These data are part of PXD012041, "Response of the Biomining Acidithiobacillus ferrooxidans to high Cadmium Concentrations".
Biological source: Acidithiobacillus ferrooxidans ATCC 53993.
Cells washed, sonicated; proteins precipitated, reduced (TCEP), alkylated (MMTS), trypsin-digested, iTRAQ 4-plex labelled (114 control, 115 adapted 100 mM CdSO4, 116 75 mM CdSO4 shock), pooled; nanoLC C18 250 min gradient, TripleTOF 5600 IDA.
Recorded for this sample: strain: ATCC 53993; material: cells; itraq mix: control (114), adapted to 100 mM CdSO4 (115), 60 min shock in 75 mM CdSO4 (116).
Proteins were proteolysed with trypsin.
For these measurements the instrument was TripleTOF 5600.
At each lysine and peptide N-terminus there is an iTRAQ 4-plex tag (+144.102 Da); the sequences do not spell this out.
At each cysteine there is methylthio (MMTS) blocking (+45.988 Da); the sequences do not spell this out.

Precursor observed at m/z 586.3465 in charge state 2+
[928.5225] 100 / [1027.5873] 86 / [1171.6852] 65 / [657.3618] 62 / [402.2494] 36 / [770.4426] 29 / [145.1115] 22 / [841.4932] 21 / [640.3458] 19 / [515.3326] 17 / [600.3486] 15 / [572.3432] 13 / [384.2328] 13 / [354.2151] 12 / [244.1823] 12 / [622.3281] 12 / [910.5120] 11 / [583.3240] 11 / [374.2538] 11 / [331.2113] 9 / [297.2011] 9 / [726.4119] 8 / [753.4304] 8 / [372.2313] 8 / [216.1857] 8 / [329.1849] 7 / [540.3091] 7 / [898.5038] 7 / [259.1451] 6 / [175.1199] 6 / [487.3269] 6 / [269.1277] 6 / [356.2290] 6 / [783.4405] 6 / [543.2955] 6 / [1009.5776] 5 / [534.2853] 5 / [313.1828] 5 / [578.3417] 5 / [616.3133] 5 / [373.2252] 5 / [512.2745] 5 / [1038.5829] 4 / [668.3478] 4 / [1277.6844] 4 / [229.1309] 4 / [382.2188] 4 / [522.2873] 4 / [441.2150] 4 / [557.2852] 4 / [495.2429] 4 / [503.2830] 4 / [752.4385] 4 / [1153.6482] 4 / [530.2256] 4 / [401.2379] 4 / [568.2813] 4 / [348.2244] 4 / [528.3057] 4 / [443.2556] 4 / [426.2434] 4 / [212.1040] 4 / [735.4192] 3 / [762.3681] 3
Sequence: VSALGPGGLTR (firm)
Modified residues: only the fixed ones
Elemental formula: C48[13C]3H90N15[15N]O15
Calculated monoisotopic mass: 1170.6843 Da
Precursor error: -5.0 ppm
Intensity explained: 58%
Cleavages seen: 7 of 10
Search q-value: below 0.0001
From protein: DNA-directed RNA polymerase subunit beta (rpoB, B5ELX2)
Taxon: Acidithiobacillus ferrooxidans
Explained peaks:
[928.5225] 100 <y10> / [1027.5873] 86 <unassigned> / [1171.6852] 65 <unassigned> / [657.3618] 62 <y7> / [402.2494] 36 <b3> / [770.4426] 29 <y8> / [145.1115] 22 <tag ion> / [841.4932] 21 <y9> / [640.3458] 19 <y7-NH3> / [515.3326] 17 <b4> / [600.3486] 15 <y6> / [572.3432] 13 <b5> / [384.2328] 13 <b3-H2O> / [354.2151] 12 <unassigned> / [244.1823] 12 <b1> / [622.3281] 12 <unassigned> / [910.5120] 11 <y10-H2O> / [583.3240] 11 <y6-NH3> / [374.2538] 11 <a3> / [331.2113] 9 <b2> / [297.2011] 9 <unassigned> / [726.4119] 8 <unassigned> / [753.4304] 8 <y8-NH3> / [372.2313] 8 <y3-NH3> / [216.1857] 8 <a1> / [329.1849] 7 <y7++> / [540.3091] 7 <unassigned> / [898.5038] 7 <unassigned> / [259.1451] 6 <y2-NH3> / [175.1199] 6 <y1> / [487.3269] 6 <unassigned> / [269.1277] 6 <GPGG internal> / [356.2290] 6 <unassigned> / [783.4405] 6 <b8> / [543.2955] 6 <unassigned> / [1009.5776] 5 <unassigned> / [534.2853] 5 <unassigned> / [313.1828] 5 <unassigned> / [578.3417] 5 <unassigned> / [616.3133] 5 <unassigned> / [373.2252] 5 <unassigned> / [512.2745] 5 <unassigned> / [1038.5829] 4 <unassigned> / [668.3478] 4 <unassigned> / [1277.6844] 4 <unassigned> / [229.1309] 4 <unassigned> / [382.2188] 4 <unassigned> / [522.2873] 4 <unassigned> / [441.2150] 4 <unassigned> / [557.2852] 4 <unassigned> / [495.2429] 4 <unassigned> / [503.2830] 4 <unassigned> / [752.4385] 4 <y8-H2O> / [1153.6482] 4 <unassigned> / [530.2256] 4 <unassigned> / [401.2379] 4 <unassigned> / [568.2813] 4 <unassigned> / [348.2244] 4 <unassigned> / [528.3057] 4 <unassigned> / [443.2556] 4 <unassigned> / [426.2434] 4 <unassigned> / [212.1040] 4 <GPG internal> / [735.4192] 3 <unassigned> / [762.3681] 3 <unassigned>